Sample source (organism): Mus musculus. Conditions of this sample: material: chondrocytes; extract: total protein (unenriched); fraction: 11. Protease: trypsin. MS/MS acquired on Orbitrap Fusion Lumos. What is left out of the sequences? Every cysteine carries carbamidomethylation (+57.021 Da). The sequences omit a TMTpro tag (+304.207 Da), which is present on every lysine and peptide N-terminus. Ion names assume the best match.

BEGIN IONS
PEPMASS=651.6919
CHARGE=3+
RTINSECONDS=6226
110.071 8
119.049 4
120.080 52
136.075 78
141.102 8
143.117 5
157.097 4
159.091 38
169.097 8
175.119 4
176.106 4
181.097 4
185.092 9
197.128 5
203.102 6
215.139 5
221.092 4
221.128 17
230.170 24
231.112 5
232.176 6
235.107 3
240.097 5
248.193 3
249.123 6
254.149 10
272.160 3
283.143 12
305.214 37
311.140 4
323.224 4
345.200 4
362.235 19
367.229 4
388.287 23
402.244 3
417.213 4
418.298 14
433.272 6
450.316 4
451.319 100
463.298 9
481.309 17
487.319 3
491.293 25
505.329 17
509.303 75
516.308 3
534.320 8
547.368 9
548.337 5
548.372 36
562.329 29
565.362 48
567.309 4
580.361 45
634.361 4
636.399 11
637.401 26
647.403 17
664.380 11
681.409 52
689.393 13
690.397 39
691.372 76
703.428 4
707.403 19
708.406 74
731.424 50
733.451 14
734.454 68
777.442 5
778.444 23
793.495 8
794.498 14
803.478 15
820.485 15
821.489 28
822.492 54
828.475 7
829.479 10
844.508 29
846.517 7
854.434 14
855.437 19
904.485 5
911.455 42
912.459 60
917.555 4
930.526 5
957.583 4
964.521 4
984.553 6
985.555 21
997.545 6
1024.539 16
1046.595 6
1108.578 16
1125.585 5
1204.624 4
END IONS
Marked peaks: {"y1": 451.319, "y2": 580.361, "y3": 681.409, "y4": 828.475, "b1": 491.293, "b2": 562.329, "b3": 691.372, "b4": 854.434, "b5": 911.455, "b6": 1024.539, "b7": 1125.585, "y3-NH3": 664.380, "a1": 463.298, "int GLT-H2O": 254.149, "int GLT": 272.160, "Imm-F": 120.080, "Imm-Y": 136.075, "Imm-W": 159.091, "intact tag": 305.214}
Interpretation: WAEYGLTFTEK (almost certain, 99%)
Modifications: only the fixed ones; Molecular formula: C80[13C]14H139N15[15N]4O25; Calculated mass: 1952.0541 Da; Error: -0.1 ppm; Cleavages seen: 10 of 10; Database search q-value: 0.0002; Protein match: Non-selective voltage-gated ion channel VDAC1 (Vdac1, Q3U6K8); Residues: 64-74; Neutral mass: 1952.054 Da
Further peaks fit a co-eluting peptide: GFPTIYFSPANK [z=3] - b2 509.303, y2 565.362, y3 636.399, b4 707.403, y4 733.451, b5 820.485